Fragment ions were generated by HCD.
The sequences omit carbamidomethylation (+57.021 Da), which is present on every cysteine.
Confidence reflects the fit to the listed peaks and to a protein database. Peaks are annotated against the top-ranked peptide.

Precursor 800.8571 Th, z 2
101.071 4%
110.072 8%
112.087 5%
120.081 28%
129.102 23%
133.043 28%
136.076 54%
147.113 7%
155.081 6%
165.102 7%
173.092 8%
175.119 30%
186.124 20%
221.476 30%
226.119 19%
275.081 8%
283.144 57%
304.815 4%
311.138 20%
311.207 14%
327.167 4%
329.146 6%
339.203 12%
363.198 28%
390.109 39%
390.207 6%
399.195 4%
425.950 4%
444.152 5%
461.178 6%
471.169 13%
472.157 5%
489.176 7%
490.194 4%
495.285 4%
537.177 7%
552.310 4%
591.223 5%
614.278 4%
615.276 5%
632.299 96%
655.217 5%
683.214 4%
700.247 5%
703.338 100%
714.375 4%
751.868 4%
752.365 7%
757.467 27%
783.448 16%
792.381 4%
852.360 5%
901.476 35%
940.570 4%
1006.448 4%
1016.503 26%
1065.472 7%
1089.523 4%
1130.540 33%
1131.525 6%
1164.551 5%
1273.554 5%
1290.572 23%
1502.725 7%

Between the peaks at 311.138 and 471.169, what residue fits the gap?
Gap 160.031: cysteine (C) with carbamidomethylation, residue mass 160.031.

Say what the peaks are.
175.119 y1 +R; 363.198 y3 +ST; 632.299 y6 +PGD; 703.338 y7 +A; 901.476 y9 +VV; 1016.503 y10 +D; 1130.540 y11 +N; 1290.572 y12 +C; 311.138 b2 +YF; 471.169 b3 +C; 700.247 b5 +ND; 615.276 y6-17; 1273.554 y12-17; 683.214 b5-17; 283.144 a2; 155.081 PG internal; 226.119 APG internal; 275.081 CN internal; 329.146 NDV internal; 390.109 CND internal; 489.176 CNDV internal; 537.177 FCND internal; 112.087 immonium R-17; 120.081 immonium F; 133.043 immonium C(cam); 136.076 immonium Y

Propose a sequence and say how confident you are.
{"YFCNDVVAPGDSTR": "firm"}

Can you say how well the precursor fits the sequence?
Theoretical m/z = 800.8567, thus error = +0.6 ppm.